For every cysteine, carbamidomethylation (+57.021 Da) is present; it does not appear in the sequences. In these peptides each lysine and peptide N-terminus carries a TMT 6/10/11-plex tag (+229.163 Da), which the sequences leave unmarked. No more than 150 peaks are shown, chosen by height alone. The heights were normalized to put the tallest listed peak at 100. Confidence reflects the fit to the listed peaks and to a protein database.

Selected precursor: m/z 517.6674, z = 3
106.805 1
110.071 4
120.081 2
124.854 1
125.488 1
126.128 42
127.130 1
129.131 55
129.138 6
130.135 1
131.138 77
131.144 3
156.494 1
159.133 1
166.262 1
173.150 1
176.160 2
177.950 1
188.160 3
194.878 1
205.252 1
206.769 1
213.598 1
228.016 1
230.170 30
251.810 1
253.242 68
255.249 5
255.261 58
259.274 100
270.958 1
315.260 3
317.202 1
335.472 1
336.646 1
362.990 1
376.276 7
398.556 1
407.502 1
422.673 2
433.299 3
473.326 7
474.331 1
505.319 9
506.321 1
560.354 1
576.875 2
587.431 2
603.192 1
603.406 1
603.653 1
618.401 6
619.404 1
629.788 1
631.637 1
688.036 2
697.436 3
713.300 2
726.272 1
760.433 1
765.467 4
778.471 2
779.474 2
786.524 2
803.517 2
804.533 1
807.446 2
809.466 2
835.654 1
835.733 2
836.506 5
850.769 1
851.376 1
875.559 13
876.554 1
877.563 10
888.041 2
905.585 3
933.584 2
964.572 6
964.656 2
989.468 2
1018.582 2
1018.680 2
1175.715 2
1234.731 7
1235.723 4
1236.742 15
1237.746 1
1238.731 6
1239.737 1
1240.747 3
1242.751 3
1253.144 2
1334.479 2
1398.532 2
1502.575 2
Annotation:
376.276: y1 +K
505.319: y2 +E
618.401: y3 +L
765.467: y4 +F
836.506: y5 +A
964.572: y6 +Q
587.431: b1 +K
786.524: b3 +QA
933.584: b4 +F
1175.715: b6 +LE
120.081: imm. F
230.170: cleaved tag
126.128: tag reporter
127.130: tag reporter
129.131: tag reporter
129.138: tag reporter
130.135: tag reporter
131.138: tag reporter
131.144: tag reporter
506.321: y2+i
619.404: y3+i
Best candidate: KQAFLEK
Match probability: 0.90
Calculated monoisotopic mass: 1549.9800 Da | Intensity explained: 40% | Bond coverage: 6 of 6 | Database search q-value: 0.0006 | Species: Mytilus galloprovincialis | Residues the ladder does not order: none

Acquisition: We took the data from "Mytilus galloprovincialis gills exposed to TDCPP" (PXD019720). The material is from Mytilus galloprovincialis. Sample conditions: run type: fraction series; material: gills; mixed conditions: control, solvent control (acetone) and TDCPP 10 µg/L at 7 and 28 days; extract: high pH reversed-phase peptide fraction; fraction: fraction 7. Protease used: trypsin. Instrument = LTQ Orbitrap Elite.